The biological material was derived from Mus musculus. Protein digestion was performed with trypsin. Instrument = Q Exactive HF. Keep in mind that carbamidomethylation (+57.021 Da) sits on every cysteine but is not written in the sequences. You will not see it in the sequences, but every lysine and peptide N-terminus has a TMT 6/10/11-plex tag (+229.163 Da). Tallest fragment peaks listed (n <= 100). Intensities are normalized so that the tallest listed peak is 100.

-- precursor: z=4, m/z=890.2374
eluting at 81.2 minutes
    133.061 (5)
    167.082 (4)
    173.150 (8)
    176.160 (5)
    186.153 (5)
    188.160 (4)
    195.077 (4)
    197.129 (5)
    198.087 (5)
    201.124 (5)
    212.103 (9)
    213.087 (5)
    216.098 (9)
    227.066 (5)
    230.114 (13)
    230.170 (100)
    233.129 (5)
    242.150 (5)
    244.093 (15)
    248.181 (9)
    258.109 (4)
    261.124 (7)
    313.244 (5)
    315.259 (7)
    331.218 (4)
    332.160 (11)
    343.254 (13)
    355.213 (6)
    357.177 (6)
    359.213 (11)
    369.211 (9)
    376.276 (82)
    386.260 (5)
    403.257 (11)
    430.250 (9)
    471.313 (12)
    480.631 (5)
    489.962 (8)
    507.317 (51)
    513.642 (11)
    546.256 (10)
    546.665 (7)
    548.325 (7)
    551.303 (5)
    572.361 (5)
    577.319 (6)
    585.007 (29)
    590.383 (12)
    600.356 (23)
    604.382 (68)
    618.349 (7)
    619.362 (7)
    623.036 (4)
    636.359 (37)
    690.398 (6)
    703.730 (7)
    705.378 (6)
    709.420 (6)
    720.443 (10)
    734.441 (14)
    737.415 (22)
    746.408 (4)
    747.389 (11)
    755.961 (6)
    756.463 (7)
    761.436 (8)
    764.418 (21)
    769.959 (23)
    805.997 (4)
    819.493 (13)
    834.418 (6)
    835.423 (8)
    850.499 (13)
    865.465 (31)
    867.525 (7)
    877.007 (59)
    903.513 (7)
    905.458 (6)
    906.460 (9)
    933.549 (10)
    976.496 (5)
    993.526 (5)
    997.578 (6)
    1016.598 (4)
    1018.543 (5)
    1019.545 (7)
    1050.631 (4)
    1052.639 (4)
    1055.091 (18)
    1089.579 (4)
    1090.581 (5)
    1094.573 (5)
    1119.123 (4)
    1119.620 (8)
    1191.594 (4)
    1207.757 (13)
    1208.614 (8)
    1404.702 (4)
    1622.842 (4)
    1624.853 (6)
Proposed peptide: LQEHLKPYAVDLQDQINTQTQEMK (99%)
Precursor mass error: +1.0 ppm | Share of listed intensity explained: 76% | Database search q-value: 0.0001 | Source protein: Apolipoprotein A-IV (Apoa4, P06728) | Protein positions: 131-154 | Neutral mass: 3556.920 Da
Labelled peaks: 376.276 y1 +K; 507.317 y2 +M; 636.359 y3 +E; 764.418 y4 +Q; 865.465 y5 +T; 993.526 y6 +Q; 1094.573 y7 +T; 1208.614 y8 +N; 343.254 b1 +L; 471.313 b2 +Q; 600.356 b3 +E; 737.415 b4 +H; 369.211 b4(2+); 850.499 b5 +L; 1207.757 b6 +K; 604.382 b6(2+); 403.257 b6(3+); 734.441 b8(2+) +PY; 489.962 b8(3+); 769.959 b9(2+) +A; 513.642 b9(3+); 819.493 b10(2+) +V; 546.665 b10(3+); 877.007 b11(2+) +D; 585.007 b11(3+); 933.549 b12(2+) +L; 997.578 b13(2+) +Q; 1055.091 b14(2+) +D; 703.730 b14(3+); 1119.123 b15(2+) +Q; 618.349 y3-H2O; 746.408 y4-H2O; 747.389 y4-NH3; 976.496 y6-NH3; 1191.594 y8-NH3; 315.259 a1; 572.361 a3; 709.420 a4; 198.087 internal NT-H2O; 212.103 internal TQ-H2O; 216.098 internal NT; 230.114 internal TQ; 233.129 internal PY-CO; 242.150 internal LQ; 244.093 internal QD; 258.109 internal QE; 261.124 internal PY; 332.160 internal PYA; 357.177 internal DLQ; 546.256 internal PYAVD; 230.170 intact tag; 1119.620 b15(2+) M+1
Likely co-fragmented peptide: EAFQEALAAAGDK/2 at m/z 889.99, with 430.250 b2; 548.325 y3; 577.319 b3; 619.362 y4; 690.398 y5; 705.378 b4; 761.436 y6; 834.418 b5; 905.458 b6; 1018.543 b7; 1089.579 b8